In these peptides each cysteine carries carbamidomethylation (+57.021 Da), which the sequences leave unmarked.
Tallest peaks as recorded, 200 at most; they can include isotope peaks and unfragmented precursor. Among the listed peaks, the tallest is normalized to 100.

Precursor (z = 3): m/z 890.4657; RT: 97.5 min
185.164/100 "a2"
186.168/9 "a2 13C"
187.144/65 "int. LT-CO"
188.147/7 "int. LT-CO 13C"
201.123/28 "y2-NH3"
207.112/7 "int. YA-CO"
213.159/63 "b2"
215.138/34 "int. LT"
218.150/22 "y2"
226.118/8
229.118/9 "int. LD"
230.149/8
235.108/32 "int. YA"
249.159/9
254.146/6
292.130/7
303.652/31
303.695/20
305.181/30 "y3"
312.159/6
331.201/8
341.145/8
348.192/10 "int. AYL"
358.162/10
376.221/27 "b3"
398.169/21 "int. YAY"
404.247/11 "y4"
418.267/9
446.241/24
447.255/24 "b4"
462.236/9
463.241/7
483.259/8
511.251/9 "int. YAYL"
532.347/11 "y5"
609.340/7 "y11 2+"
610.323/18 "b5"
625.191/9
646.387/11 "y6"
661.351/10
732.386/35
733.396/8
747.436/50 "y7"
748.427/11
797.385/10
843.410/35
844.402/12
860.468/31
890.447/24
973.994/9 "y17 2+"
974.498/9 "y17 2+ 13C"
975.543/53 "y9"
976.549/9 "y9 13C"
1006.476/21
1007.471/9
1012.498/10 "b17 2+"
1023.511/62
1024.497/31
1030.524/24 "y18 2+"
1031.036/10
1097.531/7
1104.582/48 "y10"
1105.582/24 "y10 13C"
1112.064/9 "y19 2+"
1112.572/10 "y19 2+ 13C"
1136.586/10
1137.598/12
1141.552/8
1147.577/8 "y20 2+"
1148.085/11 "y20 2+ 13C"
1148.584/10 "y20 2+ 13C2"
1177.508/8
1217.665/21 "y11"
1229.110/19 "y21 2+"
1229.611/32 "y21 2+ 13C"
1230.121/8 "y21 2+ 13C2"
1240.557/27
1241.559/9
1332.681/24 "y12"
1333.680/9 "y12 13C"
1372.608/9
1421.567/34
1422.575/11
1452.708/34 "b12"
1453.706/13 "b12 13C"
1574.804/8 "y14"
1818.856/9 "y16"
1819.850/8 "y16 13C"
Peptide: LVYAYLKDEELDLEDLTNKVSAK
Probability: 99%
Elemental formula: C120H193N27O41
Calculated mass: 2668.3847 Da
Bond coverage: 17 of 22
From protein: Cysteine desulfurase (IGS65_006575, A0AAX1K0X7)
Neutral mass: 2668.375 Da
Order not shown by the fragments: L1-V2, D8-E9, E10-L11, D15-L16, A22-K23

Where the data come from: The sample under study is from Streptococcus mutans serotype C. Conditions of this sample: material: cytoplasmic membrane; medium: Terleckyj defined medium; genotype: wild type. Protein digestion was performed with trypsin. Acquisition was done on Q Exactive HF.